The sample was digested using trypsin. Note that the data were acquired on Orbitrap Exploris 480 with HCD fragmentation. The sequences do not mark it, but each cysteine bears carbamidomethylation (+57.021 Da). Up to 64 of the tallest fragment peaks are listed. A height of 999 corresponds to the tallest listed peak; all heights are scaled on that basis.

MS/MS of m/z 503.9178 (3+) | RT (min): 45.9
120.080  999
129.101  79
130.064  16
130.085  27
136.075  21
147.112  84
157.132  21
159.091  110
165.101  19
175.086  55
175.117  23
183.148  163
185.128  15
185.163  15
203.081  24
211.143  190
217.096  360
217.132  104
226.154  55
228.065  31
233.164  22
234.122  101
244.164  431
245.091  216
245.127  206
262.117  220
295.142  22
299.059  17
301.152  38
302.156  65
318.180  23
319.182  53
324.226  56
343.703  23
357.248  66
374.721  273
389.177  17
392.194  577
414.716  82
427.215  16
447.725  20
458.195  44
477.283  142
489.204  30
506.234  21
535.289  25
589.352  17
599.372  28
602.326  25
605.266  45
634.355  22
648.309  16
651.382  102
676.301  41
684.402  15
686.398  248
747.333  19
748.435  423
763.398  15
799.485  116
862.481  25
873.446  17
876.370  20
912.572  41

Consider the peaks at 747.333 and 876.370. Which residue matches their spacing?
They sit 129.037 apart, and that matches glutamate (E) (residue mass 129.043).

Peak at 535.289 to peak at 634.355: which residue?
The distance between the peaks is 99.066, which fits the residue mass of valine (V), 99.068.

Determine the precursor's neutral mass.
Computed: 1508.732 Da. Method: (m/z − 1.00728) × 3.

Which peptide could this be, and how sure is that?
RADDFAAEVASMVK [99%]

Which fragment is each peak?
120.08 -> imm(F); 147.11 -> y1; 129.10 -> y1-H2O; 605.27 -> b5; 458.20 -> b4; 676.30 -> b6; 130.09 -> y1-NH3; 535.29 -> y5; 634.36 -> y6; 876.37 -> b8; 747.33 -> b7; 648.31 -> a6; 763.40 -> y7

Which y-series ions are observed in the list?
y1, y5, y6 and y7.

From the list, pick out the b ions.
b4, b5, b6, b7 and b8.